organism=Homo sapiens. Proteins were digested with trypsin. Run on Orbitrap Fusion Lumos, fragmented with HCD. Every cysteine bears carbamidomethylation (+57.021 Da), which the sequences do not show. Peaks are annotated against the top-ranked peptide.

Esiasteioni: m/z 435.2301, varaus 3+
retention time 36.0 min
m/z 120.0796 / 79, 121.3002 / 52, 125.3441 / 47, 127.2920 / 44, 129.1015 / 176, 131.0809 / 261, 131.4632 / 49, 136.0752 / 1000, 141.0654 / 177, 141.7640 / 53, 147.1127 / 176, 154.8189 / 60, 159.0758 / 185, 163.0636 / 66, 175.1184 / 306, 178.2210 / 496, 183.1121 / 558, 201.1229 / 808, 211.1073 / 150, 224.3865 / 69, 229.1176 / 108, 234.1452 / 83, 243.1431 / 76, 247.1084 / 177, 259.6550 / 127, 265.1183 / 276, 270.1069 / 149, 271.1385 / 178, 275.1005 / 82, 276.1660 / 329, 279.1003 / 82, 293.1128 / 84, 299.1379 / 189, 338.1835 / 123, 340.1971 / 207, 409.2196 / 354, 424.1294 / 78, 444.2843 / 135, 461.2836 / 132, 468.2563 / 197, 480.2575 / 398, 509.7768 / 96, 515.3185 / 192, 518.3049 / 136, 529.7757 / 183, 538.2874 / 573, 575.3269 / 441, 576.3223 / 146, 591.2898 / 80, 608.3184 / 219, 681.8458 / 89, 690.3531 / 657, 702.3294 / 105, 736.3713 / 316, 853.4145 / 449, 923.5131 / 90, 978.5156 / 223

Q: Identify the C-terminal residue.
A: R (arginine).

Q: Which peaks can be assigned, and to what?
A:
y1: 175.1184
y2: 338.1835
y3: 409.2196
y4: 480.2575
y5: 608.3184
y6: 736.3713
y7: 978.5156
y8 2+: 538.2874
b2: 229.1176
y5-NH3: 591.2898
y8-NH3 2+: 529.7757
b2-H2O: 211.1073
a2: 201.1229
QAA internal: 271.1385
PK[+114.0429]Q internal: 468.2563
Y immonium: 136.0752

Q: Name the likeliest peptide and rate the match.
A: EVPK[+114.0429]QQAAYR
Match confidence: confident, 99%

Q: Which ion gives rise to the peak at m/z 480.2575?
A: For m/z 480.2575, the assignment is y4: the last 4 residues (AAYR), charge 1+.

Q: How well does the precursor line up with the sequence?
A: Theory gives m/z 435.2300; the error is then +0.3 ppm.

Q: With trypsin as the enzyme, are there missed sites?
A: The peptide contains none.